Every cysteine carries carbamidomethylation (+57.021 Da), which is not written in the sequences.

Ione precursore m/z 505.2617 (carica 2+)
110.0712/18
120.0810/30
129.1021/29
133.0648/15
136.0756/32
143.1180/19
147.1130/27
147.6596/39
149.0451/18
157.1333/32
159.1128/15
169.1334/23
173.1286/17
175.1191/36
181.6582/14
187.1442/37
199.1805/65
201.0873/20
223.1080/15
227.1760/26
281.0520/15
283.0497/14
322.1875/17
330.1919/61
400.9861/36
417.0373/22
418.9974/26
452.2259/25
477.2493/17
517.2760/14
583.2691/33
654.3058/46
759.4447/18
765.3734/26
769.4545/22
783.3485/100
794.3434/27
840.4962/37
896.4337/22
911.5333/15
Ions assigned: 175.1191 y1 +R, 452.2259 y4 +GYG, 583.2691 y5 +M, 654.3058 y6 +A, 783.3485 y7 +E, 896.4337 y8 +L, 227.1760 b2 +LL, 199.1805 a2, 136.0756 imm Y
Call: LLEAMGYGR
Conf.: secure
Modifications: none
Theoretical neutral mass: 1008.5063 Da
Precursor error: +2.6 ppm
Intensity explained: 34%
Backbone bonds with an ion: 6 of 8
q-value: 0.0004
Observed mass: 1008.509 Da

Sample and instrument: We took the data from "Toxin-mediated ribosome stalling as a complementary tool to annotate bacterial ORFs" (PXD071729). The sample was prepared from Mycobacterium tuberculosis H37Rv. The study uses induction of the ribosome-stalling toxin VapC4 in Mycobacterium tuberculosis to find newly synthesized proteins and help annotate open reading frames. A vapC4 expression plasmid was induced (or not) with anhydrotetracycline in a parental strain and a vapBC4 deletion strain, and nascent proteins were labelled and enriched. Cultures induced with anhydrotetracycline 36 h, labelled with azidohomoalanine 12 h; newly synthesized proteins captured on alkyne click-chemistry resin, on-column trypsin digestion; label-free LC-MS/MS on Orbitrap Eclipse. Protein digestion was performed with trypsin. MS/MS acquired on Orbitrap Eclipse.